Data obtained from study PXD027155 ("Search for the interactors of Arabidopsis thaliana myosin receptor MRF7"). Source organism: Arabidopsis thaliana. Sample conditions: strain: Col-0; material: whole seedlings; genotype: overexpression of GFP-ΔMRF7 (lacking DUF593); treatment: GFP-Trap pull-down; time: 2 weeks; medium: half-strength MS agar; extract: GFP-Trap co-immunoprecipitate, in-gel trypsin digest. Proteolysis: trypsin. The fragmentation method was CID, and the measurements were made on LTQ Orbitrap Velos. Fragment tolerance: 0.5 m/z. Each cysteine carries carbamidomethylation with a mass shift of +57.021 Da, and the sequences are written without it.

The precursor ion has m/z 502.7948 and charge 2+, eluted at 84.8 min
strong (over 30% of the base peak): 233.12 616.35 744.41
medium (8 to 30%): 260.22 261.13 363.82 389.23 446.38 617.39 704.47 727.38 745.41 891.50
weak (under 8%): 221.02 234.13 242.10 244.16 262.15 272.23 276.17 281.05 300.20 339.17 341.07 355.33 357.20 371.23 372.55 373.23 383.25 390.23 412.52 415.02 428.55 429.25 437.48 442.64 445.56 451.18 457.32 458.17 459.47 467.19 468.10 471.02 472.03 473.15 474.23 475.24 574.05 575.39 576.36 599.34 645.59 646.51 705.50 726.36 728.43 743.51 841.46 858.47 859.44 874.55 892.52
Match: LFQLNELK - confident, 99%
PTMs: none | Elemental formula: C47H77N11O13 | Theoretical neutral mass: 1003.5702 Da | Precursor mass error: +4.8 ppm | Matched intensity: 72% | Cleavages seen: 5 of 7 | Observed mass: 1003.575 Da
Labelled peaks: 744.41 [y6], 616.35 [y5], 233.12 [a2], 745.41 [b6], 261.13 [b2], 389.23 [b3 or y3], 446.38 [y7++], 727.38 [b6-H2O or y6-NH3], 363.82 [y6-H2O++], 891.50 [y7], 617.39 [y5 isotope], 260.22 [y2], 892.52 [y7 isotope], 726.36 [y6-H2O], 858.47 [b7], 841.46 [b7-NH3], 859.44 [b7 isotope]